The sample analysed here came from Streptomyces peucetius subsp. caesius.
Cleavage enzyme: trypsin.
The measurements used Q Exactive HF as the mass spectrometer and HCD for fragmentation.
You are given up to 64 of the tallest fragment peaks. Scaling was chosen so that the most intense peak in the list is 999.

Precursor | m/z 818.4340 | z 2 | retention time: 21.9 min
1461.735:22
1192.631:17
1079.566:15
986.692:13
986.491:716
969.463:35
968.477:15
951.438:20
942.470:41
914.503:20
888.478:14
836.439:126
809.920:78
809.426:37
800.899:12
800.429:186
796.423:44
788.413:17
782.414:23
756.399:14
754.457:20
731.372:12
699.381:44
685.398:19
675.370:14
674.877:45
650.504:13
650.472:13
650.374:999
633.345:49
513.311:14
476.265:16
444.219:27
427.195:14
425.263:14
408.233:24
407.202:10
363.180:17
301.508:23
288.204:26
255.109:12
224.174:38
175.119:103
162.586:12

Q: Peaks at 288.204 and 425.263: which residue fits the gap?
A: Gap of 137.059 observed, consistent with residue mass 137.059 for histidine (H).

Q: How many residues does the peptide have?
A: The peptide is 14 residues long.

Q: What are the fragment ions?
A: y1 +R at 175.119; y2 +L at 288.204; y3 +H at 425.263; y5 +PQ at 650.374; y7 +AD at 836.439; y9 +KD at 1079.566; y10 +L at 1192.631; y11^2 +R at 674.877; b4 at 444.219; b6 +LK at 685.398; b7 +D at 800.429; b9 +AD at 986.491; b13 at 1461.735; b13^2 at 731.372; y3-17 at 408.233; y5-17 at 633.345; b4-17 at 427.195; b7-18 at 782.414; b9-18 at 968.477; b9-17 at 969.463; parent-18^2 at 809.426; parent-17^2 at 809.920; int(PQH) at 363.180; int(PQHL) at 476.265; int(DRLK) at 513.311

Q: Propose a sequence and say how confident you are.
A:
- TADRLKDADPQHLR (confident, 99%)

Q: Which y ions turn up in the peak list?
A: y1, y2, y3, y5, y7, y9, y10 and y11.

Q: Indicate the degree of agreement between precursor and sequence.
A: Computed m/z 818.4317, giving +2.8 ppm error.

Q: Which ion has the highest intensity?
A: m/z 650.374: y5, the last 5 residues (PQHLR), charge 1+.

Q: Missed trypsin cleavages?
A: 2, namely after R4 and K6.